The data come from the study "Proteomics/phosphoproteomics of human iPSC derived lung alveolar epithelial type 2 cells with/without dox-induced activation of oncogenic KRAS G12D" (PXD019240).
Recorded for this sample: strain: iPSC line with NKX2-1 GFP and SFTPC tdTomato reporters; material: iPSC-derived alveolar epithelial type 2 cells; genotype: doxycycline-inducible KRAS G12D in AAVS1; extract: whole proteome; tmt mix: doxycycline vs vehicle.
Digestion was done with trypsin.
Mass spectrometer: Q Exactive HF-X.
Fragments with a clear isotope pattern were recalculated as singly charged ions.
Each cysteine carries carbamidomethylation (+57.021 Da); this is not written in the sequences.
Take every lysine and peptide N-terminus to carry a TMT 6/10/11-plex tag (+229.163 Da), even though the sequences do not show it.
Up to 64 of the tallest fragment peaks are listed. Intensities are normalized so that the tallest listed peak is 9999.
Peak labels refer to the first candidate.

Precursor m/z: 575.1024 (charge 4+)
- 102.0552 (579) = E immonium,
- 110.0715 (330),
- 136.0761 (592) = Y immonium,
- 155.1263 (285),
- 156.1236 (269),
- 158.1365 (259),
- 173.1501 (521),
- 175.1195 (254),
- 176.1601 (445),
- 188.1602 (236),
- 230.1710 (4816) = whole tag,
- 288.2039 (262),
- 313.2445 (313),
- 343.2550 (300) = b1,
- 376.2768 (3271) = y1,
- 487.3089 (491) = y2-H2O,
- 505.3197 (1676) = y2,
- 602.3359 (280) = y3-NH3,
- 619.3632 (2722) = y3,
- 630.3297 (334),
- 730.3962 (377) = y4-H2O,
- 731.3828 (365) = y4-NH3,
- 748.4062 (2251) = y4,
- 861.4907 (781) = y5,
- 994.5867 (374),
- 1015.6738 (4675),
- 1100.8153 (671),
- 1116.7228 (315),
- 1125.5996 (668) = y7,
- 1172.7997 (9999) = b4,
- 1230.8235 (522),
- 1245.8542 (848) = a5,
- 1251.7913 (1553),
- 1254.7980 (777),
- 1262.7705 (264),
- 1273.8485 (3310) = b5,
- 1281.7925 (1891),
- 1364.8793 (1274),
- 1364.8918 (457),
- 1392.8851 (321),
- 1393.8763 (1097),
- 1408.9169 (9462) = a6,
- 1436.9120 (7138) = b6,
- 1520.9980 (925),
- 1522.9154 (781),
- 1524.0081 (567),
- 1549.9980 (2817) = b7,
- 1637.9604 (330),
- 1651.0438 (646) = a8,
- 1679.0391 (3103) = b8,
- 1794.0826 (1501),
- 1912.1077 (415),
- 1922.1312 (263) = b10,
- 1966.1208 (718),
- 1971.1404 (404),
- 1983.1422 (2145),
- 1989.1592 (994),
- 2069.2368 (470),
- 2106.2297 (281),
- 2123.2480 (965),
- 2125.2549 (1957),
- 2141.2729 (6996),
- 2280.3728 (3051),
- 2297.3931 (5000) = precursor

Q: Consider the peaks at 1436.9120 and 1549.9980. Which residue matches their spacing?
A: Here the gap is 113.0860, a match for leucine or isoleucine (L/I) with its residue mass of 113.0841.

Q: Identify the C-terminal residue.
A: K, that is, lysine.

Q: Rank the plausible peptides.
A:
- LKKDTYIENEK - high

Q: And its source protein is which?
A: Dolichyl-diphosphooligosaccharide--protein glycosyltransferase subunit 1 (RPN1, P04843), residues 577 to 587.

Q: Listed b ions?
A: b1, b4, b5, b6, b7, b8 and b10.